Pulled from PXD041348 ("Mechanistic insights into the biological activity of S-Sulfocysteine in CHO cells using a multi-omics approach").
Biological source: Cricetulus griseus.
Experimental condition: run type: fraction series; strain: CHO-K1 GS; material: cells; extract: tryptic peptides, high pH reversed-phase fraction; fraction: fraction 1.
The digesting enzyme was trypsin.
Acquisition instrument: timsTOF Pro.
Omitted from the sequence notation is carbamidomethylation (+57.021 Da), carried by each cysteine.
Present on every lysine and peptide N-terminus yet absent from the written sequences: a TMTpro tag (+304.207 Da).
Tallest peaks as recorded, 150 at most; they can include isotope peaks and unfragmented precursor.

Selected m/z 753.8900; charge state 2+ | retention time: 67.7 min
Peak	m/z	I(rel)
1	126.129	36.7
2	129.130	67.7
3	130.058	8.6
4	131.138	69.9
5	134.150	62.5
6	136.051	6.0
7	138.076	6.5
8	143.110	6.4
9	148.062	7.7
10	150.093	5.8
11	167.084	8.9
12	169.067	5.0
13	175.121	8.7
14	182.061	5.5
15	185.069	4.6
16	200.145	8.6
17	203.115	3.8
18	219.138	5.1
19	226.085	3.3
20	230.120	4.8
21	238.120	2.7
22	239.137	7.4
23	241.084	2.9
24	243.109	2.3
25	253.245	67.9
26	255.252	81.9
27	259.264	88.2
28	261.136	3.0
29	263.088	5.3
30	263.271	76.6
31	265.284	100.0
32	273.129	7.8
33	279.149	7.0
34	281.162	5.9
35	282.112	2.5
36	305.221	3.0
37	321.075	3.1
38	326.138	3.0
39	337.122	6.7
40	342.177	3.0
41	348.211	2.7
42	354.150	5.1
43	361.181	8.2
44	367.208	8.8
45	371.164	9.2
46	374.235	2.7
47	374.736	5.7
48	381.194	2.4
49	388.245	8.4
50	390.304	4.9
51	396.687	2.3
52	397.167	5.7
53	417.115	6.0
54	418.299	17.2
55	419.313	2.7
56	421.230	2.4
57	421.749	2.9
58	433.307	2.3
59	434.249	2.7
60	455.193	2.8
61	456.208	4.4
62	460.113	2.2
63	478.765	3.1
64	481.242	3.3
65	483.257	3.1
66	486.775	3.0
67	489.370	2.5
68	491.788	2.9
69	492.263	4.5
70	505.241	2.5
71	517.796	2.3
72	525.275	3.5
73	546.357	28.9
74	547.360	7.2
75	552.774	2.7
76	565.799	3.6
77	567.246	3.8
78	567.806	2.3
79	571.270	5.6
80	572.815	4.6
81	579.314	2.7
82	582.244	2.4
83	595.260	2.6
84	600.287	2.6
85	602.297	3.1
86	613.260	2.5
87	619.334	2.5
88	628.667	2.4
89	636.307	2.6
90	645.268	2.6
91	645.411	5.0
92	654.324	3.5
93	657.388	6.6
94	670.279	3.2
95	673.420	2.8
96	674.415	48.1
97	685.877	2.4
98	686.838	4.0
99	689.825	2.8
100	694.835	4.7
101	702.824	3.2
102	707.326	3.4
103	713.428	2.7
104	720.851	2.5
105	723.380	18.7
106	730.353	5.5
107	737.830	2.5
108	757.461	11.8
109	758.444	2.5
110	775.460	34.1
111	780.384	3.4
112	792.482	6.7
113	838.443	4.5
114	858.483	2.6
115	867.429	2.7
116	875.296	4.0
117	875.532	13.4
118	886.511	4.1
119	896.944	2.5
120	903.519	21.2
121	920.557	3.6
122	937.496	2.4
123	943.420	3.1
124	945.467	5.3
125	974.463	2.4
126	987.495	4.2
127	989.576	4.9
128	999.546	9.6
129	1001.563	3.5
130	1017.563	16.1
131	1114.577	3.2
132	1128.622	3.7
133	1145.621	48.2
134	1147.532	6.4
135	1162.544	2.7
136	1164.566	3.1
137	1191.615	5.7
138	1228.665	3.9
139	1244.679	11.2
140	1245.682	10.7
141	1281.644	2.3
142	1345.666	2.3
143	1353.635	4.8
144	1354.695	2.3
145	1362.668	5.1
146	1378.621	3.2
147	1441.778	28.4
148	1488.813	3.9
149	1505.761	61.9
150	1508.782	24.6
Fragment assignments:
m/z 148.062: y1 +E
m/z 263.088: y2 +D
m/z 418.299: b1 +L
m/z 546.357: b2 +Q
m/z 674.415: b3 +Q
m/z 775.460: b4 +T
m/z 903.519: b5 +Q
m/z 1017.563: b6 +N
m/z 1145.621: b7 +Q
m/z 1244.679: b8 +V
m/z 943.420: y8-H2O
m/z 657.388: b3-NH3
m/z 757.461: b4-H2O
m/z 758.444: b4-NH3
m/z 999.546: b6-H2O
m/z 390.304: a1
m/z 875.532: a5
m/z 342.177: internal-NQV
m/z 371.164: internal-QNQ
m/z 126.129: reporter
m/z 129.130: reporter
m/z 131.138: reporter
m/z 134.150: reporter
m/z 547.360: b2 iso1
m/z 1245.682: b8 iso1
Peptide: LQQTQNQVDE, probability 0.99
Modifications: only the fixed ones
Monoisotopic mass: 1505.7646 Da
Precursor error: +0.5 ppm
Species: Cricetulus griseus
Peptide ends: one end was not made by the enzyme